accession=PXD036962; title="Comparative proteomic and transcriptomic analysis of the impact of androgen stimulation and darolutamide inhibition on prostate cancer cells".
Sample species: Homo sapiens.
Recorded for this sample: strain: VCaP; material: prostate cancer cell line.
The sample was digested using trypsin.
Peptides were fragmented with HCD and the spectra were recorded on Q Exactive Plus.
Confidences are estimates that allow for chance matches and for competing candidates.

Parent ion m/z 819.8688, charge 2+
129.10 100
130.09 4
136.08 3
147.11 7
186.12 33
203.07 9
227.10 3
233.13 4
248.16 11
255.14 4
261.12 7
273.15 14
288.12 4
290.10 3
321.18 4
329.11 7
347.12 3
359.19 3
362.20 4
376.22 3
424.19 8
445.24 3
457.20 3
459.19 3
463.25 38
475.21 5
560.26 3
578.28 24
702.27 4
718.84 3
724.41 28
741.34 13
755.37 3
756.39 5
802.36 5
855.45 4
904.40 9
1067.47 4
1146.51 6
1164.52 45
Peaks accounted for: 147.11 y1 | 248.16 y2 | 376.22 y3 | 463.25 y4 | 578.28 y5 | 741.34 y6 | 904.40 y7 | 1067.47 y8 | 1164.52 y9 | 718.84 y12²⁺ | 203.07 b2 | 290.10 b3 | 347.12 b4 | 475.21 b5 | 129.10 y1-H2O | 130.09 y1-NH3 | 359.19 y3-NH3 | 445.24 y4-H2O | 560.26 y5-H2O | 1146.51 y9-H2O | 329.11 b4-H2O | 457.20 b5-H2O | 186.12 GK internal | 233.13 PY-CO internal | 255.14 SGK-H2O internal | 261.12 PY internal | 273.15 SGK internal | 424.19 PYY internal | 702.27 PYYYN(deam) internal | 136.08 Y immonium
Top hit: SDSGKPYYYN(deam)SQTK
Probability correct: 99%
Formula: C72H103N17O27; Mass error: +1.3 ppm; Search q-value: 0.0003; Source protein: Pre-mRNA-processing factor 40 homolog A (PRPF40A, O75400); Neutral mass: 1637.723 Da; Stretches of unproven order: S1-D2